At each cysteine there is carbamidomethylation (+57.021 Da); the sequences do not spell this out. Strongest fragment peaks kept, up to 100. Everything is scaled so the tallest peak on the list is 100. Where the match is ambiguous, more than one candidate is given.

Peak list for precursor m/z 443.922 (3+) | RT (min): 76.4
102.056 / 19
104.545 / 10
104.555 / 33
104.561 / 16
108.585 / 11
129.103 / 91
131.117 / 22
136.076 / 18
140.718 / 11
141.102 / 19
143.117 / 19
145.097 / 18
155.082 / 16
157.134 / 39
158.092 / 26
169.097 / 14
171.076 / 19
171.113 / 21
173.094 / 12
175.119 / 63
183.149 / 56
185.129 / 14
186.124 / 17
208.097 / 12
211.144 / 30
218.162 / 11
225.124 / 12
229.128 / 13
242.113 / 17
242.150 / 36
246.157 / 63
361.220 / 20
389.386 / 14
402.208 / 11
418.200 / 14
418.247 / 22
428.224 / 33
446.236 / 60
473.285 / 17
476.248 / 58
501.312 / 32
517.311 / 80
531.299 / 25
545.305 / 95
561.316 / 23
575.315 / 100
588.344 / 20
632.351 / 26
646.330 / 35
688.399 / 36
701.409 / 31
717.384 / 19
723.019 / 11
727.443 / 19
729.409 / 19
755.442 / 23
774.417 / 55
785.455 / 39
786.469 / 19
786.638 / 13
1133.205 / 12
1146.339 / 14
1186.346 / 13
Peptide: RSTTVPLVTEAR
Confidence: 0.99
Chemical formula: C56H100N18O19; Monoisotopic mass: 1328.7412 Da; Cleavages seen: 7 of 11; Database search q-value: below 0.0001; Species: Bordetella bronchiseptica; Measured neutral mass: 1328.744 Da; Order taken from the database: R1-T4, T9-E10
Fragment matches:
y(1)	175.119
y(2)	246.157
y(4)	476.248
y(5)	575.315
y(6)	688.399
y(7)	785.455
b(4)	446.236
b(5)	545.305
b(7)	755.442
y(1)-17	158.092
y(2)-17	229.128
b(4)-18	428.224
a(5)	517.311
a(7)	727.443
immonium E	102.056

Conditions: The biological source of the sample is Bordetella bronchiseptica. The sample: material: cells; medium: Stainer-Scholte medium. Digestion: trypsin. Spectra were acquired on Q Exactive.